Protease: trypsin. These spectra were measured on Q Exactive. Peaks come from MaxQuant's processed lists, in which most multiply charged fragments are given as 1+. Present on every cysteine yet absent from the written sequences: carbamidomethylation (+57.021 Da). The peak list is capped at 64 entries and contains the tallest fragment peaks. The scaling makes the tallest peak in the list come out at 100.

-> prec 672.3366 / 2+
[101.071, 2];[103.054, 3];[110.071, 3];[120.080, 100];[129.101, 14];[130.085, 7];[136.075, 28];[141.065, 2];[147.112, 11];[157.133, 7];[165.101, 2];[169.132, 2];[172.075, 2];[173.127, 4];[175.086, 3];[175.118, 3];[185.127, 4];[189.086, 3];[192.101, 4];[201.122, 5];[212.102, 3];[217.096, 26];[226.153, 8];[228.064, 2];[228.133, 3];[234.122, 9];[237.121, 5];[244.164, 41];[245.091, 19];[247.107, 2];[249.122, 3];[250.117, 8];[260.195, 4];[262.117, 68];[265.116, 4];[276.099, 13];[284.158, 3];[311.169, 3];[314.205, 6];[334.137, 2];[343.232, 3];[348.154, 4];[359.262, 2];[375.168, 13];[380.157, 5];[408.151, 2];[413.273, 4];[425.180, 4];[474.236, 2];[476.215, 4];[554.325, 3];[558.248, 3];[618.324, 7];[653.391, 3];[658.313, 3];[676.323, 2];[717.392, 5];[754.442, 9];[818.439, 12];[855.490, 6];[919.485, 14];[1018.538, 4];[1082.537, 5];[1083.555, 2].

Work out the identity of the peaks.
mz,ion
147.11,y1
244.16,y2
343.23,y3
618.32,y5
717.39,y6
818.44,y7
919.49,y8
262.12,b2
425.18,b3
129.10,y1-H2O
130.09,y1-NH3
226.15,y2-H2O
554.33,y5-CH4SO
653.39,y6-CH4SO
754.44,y7-CH4SO
855.49,y8-CH4SO
245.09,b2-NH3
408.15,b3-NH3
234.12,a2
173.13,int(TV-CO)
201.12,int(TV)
228.13,int(QV)
237.12,int(YT-CO)
247.11,int(VM[+15.9949])
265.12,int(YT)
276.10,int(M[+15.9949]Q)
348.15,int(TVM[+15.9949])
375.17,int(VM[+15.9949]Q)
474.24,int(VM[+15.9949]QV)
476.22,int(TVM[+15.9949]Q)
101.07,imm Q
120.08,imm F
136.08,imm Y

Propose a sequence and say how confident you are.
FNYTTVM[+15.9949]QVPK (0.99)

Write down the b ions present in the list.
b2 and b3.

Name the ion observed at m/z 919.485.
m/z 919.485 corresponds to y8, i.e. the last 8 residues (TTVMQVPK), charge 1+.

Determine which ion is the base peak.
m/z 120.080 is assigned as imm F, that is, the immonium ion of phenylalanine.